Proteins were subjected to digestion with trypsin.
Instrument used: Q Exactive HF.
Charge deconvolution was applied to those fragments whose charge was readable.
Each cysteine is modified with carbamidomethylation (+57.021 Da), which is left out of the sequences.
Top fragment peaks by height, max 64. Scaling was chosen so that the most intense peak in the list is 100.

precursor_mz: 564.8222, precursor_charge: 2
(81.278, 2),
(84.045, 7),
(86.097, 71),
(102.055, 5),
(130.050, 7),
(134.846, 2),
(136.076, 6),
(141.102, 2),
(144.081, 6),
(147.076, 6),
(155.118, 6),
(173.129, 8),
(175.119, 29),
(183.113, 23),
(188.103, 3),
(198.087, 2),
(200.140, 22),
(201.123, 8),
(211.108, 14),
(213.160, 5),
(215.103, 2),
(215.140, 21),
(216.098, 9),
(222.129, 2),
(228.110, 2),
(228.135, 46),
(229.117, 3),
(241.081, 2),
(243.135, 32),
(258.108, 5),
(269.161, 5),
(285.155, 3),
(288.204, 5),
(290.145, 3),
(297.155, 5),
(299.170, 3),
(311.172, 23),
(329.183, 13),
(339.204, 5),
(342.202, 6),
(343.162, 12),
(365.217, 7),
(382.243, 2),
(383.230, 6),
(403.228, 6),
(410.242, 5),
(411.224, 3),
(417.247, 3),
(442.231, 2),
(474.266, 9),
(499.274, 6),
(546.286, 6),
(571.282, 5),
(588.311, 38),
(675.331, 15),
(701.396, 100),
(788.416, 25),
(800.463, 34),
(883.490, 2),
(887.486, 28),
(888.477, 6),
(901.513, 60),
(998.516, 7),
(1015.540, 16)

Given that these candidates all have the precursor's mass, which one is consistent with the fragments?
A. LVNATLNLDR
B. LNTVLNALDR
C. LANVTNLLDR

B. Counting the matched b and y ions gives 5 for A, 10 for B and 5 for C.

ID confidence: very high, 99%
Peak assignments:
  175.119 y1
  290.145 y2
  403.228 y3
  474.266 y4
  588.311 y5
  701.396 y6
  800.463 y7
  901.513 y8
  228.135 b2
  329.183 b3
  571.282 y5-NH3
  499.274 y9-H2O^2+
  211.108 b2-NH3
  311.172 b3-H2O
  410.242 b4-H2O
  411.224 b4-NH3
  200.140 a2
  173.129 internal-TV-CO
  183.113 internal-TV-H2O
  188.103 internal-NT-CO
  198.087 internal-NT-H2O
  201.123 internal-TV
  213.160 internal-VL
  216.098 internal-NT
  229.117 internal-LD
  299.170 internal-LNA
  86.097 immonium L/I